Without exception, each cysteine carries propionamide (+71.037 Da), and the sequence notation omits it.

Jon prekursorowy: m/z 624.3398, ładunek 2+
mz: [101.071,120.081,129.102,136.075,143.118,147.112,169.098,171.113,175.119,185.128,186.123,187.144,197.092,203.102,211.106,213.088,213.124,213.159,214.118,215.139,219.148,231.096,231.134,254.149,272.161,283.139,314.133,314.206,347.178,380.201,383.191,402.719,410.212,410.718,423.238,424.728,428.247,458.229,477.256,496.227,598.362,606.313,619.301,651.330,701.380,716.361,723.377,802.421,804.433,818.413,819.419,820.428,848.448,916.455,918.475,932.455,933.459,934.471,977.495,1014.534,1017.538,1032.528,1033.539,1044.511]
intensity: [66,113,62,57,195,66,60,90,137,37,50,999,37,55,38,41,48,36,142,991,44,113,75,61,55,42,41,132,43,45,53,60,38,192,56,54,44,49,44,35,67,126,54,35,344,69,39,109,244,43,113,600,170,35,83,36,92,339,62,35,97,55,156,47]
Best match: TLVNP(ox)ANVTFR (confidence 0.40)
Neutral mass: 1246.665 Da
Matched peaks: Imm-F = 120.081; y1 = 175.119; internal VN-CO = 186.123; a2 = 187.144; internal LV = 213.159; internal VN = 214.118; b2 = 215.139; b3 = 314.206; y7++ = 410.718; y3 = 423.238; b4 = 428.247; y7-H2O = 802.421; y7 = 820.428; y8-H2O = 916.455; y8 = 934.471; y9 = 1033.539

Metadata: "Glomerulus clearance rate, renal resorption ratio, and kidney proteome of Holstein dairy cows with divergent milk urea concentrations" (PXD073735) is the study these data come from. Derived from Bos taurus. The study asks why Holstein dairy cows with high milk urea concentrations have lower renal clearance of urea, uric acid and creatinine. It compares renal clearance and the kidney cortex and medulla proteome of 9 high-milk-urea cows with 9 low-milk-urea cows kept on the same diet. Sample conditions: strain: German Holstein; material: kidney cortex and medulla; medium: total mixed ration, 15% crude protein. Digested with trypsin. Recorded on Q Exactive HF.